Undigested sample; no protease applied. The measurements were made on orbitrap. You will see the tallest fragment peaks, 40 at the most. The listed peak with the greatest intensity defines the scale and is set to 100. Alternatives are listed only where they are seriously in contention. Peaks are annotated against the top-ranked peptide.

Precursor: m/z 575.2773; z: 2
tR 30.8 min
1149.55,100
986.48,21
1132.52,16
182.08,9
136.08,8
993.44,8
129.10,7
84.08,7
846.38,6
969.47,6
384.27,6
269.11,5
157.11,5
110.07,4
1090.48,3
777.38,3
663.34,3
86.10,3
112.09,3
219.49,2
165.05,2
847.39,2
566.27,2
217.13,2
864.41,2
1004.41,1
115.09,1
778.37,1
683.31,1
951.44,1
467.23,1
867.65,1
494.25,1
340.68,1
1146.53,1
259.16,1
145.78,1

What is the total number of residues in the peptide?
9 residues in total.

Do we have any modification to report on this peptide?
The answer is no.

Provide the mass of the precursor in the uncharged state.
(m/z − 1.00728) × 2 = 1148.540 Da.

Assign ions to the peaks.
y1 (182.08), y2 (269.11), y6 (683.31), y7 (846.38), y8 (993.44), b3 (467.23), b5²⁺ (340.68), b5-NH3 (663.34), b6-NH3 (777.38), b7-NH3 (864.41), b8-NH3 (951.44), prec-H2O²⁺ (566.27), immonium R-NH3 (112.09), immonium Y (136.08)

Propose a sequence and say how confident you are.
- RFYGRNSSY, probability 0.99

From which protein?
Ras GTPase-activating protein-binding protein 2 (G3BP2, Q9UN86), residues 32 to 40.

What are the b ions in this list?
b3 and b5.